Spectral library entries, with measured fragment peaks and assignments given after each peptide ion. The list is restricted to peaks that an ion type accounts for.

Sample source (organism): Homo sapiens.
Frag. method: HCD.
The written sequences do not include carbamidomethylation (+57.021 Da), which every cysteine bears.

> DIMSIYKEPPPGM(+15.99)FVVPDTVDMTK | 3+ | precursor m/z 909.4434
BEGIN PEAKS
#1 201.123  36 (a2)
#2 229.118  30 (b2)
#3 360.158  10 (b3)
#4 429.181  21 (b4-H2O)
#5 447.191  12 (b4)
#6 453.716  10 (y8++)
#7 496.222  8 (internal-PPPGM(+15.99))
#8 503.247  10 (y9++)
#9 542.265  19 (b5-H2O)
#10 560.272  7 (b5)
#11 694.336  7 (y6)
#12 723.330  7 (b6)
#13 738.346  11 (b13++)
#14 825.396  8 (y15++)
#15 873.926  27 (y16++)
#16 888.414  6 (y8-H2O)
#17 906.423  100 (y8)
#18 980.479  30 (b8)
#19 1005.494  39 (y9)
#20 1077.527  10 (b9)
#21 1084.031  14 (y19++)
#22 1104.564  15 (y10)
#23 1174.573  6 (b10)
#24 1251.626  12 (y11)
#25 1746.857  6 (y16)
END PEAKS
Estimated probability: 0.99